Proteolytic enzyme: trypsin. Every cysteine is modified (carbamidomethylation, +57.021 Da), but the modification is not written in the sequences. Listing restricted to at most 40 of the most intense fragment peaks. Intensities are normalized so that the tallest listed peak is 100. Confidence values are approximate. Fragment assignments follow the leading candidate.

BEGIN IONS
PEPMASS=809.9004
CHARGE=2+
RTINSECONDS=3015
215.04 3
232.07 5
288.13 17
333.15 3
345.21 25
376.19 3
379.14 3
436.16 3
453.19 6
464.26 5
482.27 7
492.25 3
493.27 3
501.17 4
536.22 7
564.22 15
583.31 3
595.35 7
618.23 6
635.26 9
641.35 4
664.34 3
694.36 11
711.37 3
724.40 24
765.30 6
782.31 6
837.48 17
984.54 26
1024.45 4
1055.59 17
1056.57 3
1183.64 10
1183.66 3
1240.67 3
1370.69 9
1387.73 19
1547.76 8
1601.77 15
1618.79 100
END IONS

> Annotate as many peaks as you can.
y3+ 345.21; y4+ 482.27; y5+ 595.35; y6+ 724.40; y7+ 837.48; y8+ 984.54; y9+ 1055.59; y10+ 1183.64; y11+ 1240.67; y12+ 1387.73; y12++ 694.36; y13+ 1547.76; b2+ 232.07; b3+ 379.14; b4+ 436.16; b5+ 564.22; b6+ 635.26; b7+ 782.31; b9+ 1024.45; y4-H2O+ 464.26; y10-H2O++ 583.31; y12-NH3+ 1370.69; b6-NH3+ 618.23; b7-NH3+ 765.30; a5+ 536.22; parent+ 1618.79; int LELH 493.27

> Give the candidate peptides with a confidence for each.
ACFGQAFLELHPTK
Est. probability: 99%
Other contenders: none found

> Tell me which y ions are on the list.
y3, y4, y5, y6, y7, y8, y9, y10, y11, y12 and y13.

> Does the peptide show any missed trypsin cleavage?
No site was missed.

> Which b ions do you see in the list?
b2, b3, b4, b5, b6, b7 and b9.